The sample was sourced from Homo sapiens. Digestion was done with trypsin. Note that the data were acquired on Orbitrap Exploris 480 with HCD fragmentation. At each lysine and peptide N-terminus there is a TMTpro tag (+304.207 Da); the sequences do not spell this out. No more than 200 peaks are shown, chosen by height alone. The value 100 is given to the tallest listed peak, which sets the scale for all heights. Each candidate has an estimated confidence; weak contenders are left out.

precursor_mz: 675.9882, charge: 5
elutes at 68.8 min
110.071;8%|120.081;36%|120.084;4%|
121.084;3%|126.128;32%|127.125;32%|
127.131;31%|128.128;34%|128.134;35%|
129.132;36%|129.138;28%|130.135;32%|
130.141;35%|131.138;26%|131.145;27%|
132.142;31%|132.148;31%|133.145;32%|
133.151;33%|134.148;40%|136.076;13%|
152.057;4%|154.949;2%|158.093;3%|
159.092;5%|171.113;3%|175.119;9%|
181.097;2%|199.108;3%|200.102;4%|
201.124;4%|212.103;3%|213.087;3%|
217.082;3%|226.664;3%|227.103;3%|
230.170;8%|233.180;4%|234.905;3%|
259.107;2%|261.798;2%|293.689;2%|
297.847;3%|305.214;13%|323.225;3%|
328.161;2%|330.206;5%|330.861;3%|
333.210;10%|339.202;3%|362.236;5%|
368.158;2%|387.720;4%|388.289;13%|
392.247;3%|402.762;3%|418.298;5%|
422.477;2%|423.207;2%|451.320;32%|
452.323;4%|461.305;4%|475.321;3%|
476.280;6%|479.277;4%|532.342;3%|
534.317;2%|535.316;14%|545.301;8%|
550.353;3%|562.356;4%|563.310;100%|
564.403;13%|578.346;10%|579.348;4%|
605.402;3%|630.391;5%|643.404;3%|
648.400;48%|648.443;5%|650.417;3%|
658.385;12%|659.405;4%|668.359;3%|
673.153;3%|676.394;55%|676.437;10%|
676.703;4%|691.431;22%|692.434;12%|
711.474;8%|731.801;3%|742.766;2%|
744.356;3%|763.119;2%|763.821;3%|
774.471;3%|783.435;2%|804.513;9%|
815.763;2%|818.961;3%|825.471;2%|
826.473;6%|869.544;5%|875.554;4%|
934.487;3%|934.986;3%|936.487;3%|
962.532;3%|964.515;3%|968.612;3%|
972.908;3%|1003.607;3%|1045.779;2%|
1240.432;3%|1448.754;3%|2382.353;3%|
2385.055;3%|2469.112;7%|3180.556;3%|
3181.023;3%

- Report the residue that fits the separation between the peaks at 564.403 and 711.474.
  Measured gap 147.071 versus residue mass 147.068: a match to phenylalanine (F).

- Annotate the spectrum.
  451.32  y1 +K
564.40  y2 +L
711.47  y3 +F
869.54  y5 +SA
968.61  y6 +V
392.25  b1 +S
479.28  b2 +S
578.35  b3 +V
691.43  b4 +L
804.51  b5 +I
875.55  b6 +A
1003.61  b7 +Q
550.35  a3
328.16  int AQQ
659.41  int PEK
120.08  imm. F
305.21  cleaved tag
126.13  reporter ion
127.13  reporter ion
127.13  reporter ion
128.13  reporter ion
128.13  reporter ion
129.13  reporter ion
129.14  reporter ion
130.14  reporter ion
130.14  reporter ion
131.14  reporter ion
131.15  reporter ion
132.14  reporter ion
132.15  reporter ion
133.15  reporter ion
133.15  reporter ion
134.15  reporter ion
121.08  imm. F isotope
452.32  y1 isotope
579.35  b3 isotope
692.43  b4 isotope

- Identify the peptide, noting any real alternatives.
  SSVLIAQQTDTSDPEKVVSAFLK (confidence 99%)

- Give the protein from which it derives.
  Ran GTPase-activating protein 1 (RANGAP1, P46060), residues 453 to 475.